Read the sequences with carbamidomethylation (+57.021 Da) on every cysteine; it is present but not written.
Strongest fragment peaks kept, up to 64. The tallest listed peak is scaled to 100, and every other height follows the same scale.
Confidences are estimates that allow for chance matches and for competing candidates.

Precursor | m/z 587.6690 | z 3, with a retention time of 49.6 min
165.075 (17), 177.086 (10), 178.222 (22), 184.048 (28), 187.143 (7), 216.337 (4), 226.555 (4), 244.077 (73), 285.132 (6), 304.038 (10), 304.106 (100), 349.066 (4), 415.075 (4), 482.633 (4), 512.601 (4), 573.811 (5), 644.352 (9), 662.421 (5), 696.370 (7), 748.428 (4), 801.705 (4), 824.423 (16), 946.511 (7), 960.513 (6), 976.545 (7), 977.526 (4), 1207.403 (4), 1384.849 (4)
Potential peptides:
- RPELAEQPPGVIVVVTG [0.90]
Calculated mass: 1759.9832 Da | Mass error: +1.1 ppm | Matched intensity: 11% | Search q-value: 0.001 | Source protein: Tuberculin related peptide (MSMEG_0834, A0QQQ0) | Protein's organism: Mycolicibacterium smegmatis | Order not shown by the fragments: R1-E6, P8-I12, T16-G17
Peak assignments:
177.086 → y(2)
644.352 → b(12) 2+
696.370 → b(6)
824.423 → b(7)

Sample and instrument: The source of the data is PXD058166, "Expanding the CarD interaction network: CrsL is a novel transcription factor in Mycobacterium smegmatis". Taxon: Mycolicibacterium smegmatis. Anti-FLAG M2 resin immunoprecipitation from lysates, elution with 3x FLAG peptide, tryptic digestion; nanoLC on Acclaim PepMap100 50 cm column coupled to Orbitrap Fusion Lumos, label-free. Sample details: material: cells; genotype: wild type (untagged); time: stationary phase (24 h); medium: Middlebrook 7H9 with 0.2% glycerol and 0.05% Tween 80; extract: anti-FLAG immunoprecipitation eluate. Enzyme: trypsin. These are HCD spectra acquired on Orbitrap Fusion Lumos.